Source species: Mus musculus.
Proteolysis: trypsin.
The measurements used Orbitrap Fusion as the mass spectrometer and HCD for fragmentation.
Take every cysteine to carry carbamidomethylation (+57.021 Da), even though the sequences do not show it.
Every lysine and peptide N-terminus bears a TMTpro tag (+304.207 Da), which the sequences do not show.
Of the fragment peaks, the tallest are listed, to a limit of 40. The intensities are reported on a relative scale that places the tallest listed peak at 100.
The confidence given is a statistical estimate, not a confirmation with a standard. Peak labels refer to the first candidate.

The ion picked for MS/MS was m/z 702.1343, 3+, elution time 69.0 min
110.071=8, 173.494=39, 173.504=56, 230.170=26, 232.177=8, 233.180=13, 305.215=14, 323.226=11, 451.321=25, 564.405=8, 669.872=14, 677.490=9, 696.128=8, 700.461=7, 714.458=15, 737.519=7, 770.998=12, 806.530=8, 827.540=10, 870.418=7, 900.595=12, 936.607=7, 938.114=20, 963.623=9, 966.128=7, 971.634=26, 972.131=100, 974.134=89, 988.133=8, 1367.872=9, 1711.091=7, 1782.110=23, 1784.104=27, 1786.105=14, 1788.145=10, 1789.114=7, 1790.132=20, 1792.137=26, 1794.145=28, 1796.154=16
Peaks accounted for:
mz,ion
451.321,y(1)
564.405,y(2)
677.490,y(3)
806.530,y(4)
1367.872,y(6)
737.519,b(1)
714.458,b(4)^2
770.998,b(5)^2
827.540,b(6)^2
696.128,p-H2O^3
305.215,whole tag
Candidate: KKEEILK
Confidence in the match: low, 60%
Close rivals: KKEELLK (very low, 15%); KKEEIIK (very low, 15%)
The sequence fits with Ile and with Leu.
Measured neutral mass: 2103.381 Da